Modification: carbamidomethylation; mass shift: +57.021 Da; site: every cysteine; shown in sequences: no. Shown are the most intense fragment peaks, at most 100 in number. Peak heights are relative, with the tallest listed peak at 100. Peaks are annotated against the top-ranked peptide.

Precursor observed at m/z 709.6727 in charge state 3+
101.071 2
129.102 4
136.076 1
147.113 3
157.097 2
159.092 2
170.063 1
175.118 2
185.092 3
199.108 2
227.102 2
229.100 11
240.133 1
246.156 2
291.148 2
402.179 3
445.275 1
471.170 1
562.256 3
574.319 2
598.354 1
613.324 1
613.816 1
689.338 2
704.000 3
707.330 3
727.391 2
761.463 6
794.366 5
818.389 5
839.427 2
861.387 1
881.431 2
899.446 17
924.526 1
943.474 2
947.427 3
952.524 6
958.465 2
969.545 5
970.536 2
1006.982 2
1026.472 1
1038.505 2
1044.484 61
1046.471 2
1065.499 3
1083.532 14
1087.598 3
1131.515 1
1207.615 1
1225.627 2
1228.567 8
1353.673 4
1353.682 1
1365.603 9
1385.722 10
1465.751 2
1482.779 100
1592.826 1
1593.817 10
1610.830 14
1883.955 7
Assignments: y1 147.113 | y4 445.275 | y5 574.319 | y6 689.338 | y7 818.389 | y8 947.427 | y9 1044.484 | y10 1131.515 | y11 1228.567 | b6 598.354 | b7 727.391 | b9 899.446 | b11 1083.532 | y1-H2O 129.102 | y9-H2O 1026.472 | b2-H2O 240.133 | b9-H2O 881.431 | b17-H2O++ 861.387 | p-NH3+++ 704.000 | internal PEED 471.170 | Imm-Q 101.071
Proposed sequence: KELGGLEGDPSPEEDEGIQK (confident, 99%)
Mods: none
Molecular formula: C89H143N23O37
Monoisotopic mass: 2126.0015 Da
Precursor mass error: -2.5 ppm
Matched intensity: 35%
Protein: Protein canopy homolog 3 (CNPY3, Q9BT09)
Residues: 247-266
Taxon: Homo sapiens
Residues the ladder does not order: K1-L6, G8-D9, G17-Q19

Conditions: organism=Homo sapiens. The study identifies interaction partners of the ER protein PDZD8 and of Protrudin (ZFYVE27) to characterise an ER–late endosome membrane contact site. Endogenous proteins were immunoprecipitated from crosslinked HCT116 cells with anti-PDZD8 or anti-Protrudin antibodies, or without antibody as control, in three biological replicates each, and analysed by label-free mass spectrometry. Recorded for this sample: strain: HCT116; material: cells; treatment: DSP crosslinking; extract: immunoprecipitation, on-bead tryptic digest. Proteins were cut into peptides with trypsin. Instrument used: Q Exactive Plus. Where isotope peaks gave a fragment's charge, it was converted to its singly charged m/z.